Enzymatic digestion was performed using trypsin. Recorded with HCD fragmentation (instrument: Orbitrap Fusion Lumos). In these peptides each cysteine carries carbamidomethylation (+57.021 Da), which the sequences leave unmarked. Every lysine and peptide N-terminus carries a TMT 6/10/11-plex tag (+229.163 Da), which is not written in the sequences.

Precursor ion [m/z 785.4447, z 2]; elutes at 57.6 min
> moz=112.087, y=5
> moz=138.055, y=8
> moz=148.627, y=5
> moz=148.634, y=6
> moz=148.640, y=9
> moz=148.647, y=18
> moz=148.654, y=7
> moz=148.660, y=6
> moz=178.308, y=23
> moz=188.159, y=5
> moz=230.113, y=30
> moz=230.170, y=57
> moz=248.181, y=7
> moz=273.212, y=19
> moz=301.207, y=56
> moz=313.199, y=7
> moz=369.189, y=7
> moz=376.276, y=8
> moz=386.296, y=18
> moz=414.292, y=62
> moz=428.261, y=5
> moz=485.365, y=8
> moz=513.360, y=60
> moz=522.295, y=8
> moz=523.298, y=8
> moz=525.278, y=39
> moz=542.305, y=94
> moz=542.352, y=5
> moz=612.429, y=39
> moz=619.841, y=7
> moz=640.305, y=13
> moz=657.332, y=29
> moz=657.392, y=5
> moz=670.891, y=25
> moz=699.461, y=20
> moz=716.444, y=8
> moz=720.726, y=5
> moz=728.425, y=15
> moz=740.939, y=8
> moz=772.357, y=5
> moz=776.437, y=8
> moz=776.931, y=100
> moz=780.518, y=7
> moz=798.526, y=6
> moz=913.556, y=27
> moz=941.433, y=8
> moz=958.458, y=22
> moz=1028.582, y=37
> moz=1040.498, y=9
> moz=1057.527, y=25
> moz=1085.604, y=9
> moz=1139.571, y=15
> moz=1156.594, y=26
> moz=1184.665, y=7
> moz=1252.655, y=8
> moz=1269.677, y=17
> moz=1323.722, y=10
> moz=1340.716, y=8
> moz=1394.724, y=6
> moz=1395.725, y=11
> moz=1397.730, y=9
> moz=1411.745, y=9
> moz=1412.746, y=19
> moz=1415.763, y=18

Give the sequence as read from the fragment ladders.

Charge 2+ and m/z 785.4447 put the neutral mass of the precursor at 1568.875 Da.

y ions read from the C-terminal end; the starting point is water plus a proton (19.018):
y2 230.113: +211.095 = possibly N + P (order not shown)
y? 542.305: +312.192 = maybe R + R
y? 657.332: +115.027 = D
y? 772.357: +115.025 = D
y? 958.458: +186.101 = possibly S + V (order not shown)
y? 1057.527: +99.069 = V
y? 1156.594: +99.067 = V
y? 1269.677: +113.083 = L/I
Subtracting the last y ion from MH+: 300.21 = A with the terminal +229.16

b ladder as read from the N-terminus, with a proton (1.007) as the base:
b1 301.207: +300.200 = A with the terminal +229.16
b2 414.292: +113.085 = L/I
b3 513.360: +99.068 = V
b4 612.429: +99.069 = V
b5 699.461: +87.032 = S
b6 798.526: +99.065 = V
b7 913.556: +115.030 = D
b8 1028.582: +115.026 = D
b9 1085.604: +57.022 = G
b10 1184.665: +99.061 = V
MH+ minus water minus the last b ion: 367.21 = a stretch of undetermined residues

Given the precursor mass, the b ion at 1184.665 and the y ion at 230.113 break bonds that are 156.11 apart: R

Reading, N- to C-terminus: ALVVSVDDGVR<gap 211.095> (unresolved stretches are given as masses). Read L as L or I.

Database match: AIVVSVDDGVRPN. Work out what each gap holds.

- PN: calculated 211.096, observed 211.095
The peptide's calculated mass is 1568.873 Da.

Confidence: 0.99
Peaks accounted for: {"Imm-R-NH3": 112.087, "y2": 230.113, "tag ion": 230.170, "a1": 273.212, "b1": 301.207, "int GVR": 313.199, "y3-NH3": 369.189, "a2": 386.296, "b2": 414.292, "a3": 485.365, "b3": 513.360, "y5-NH3": 525.278, "y5": 542.305, "b4": 612.429, "y6-NH3": 640.305, "y6": 657.332, "b11^2+": 670.891, "b5": 699.461, "y7": 772.357, "precursor-H2O^2+": 776.437, "precursor-NH3^2+": 776.931, "b6-H2O": 780.518, "b6": 798.526, "b7": 913.556, "y9-NH3": 941.433, "y9": 958.458, "b8": 1028.582, "y10-NH3": 1040.498, "y10": 1057.527, "b9": 1085.604, "y11-NH3": 1139.571, "y11": 1156.594, "b10": 1184.665, "y12-NH3": 1252.655, "y12": 1269.677}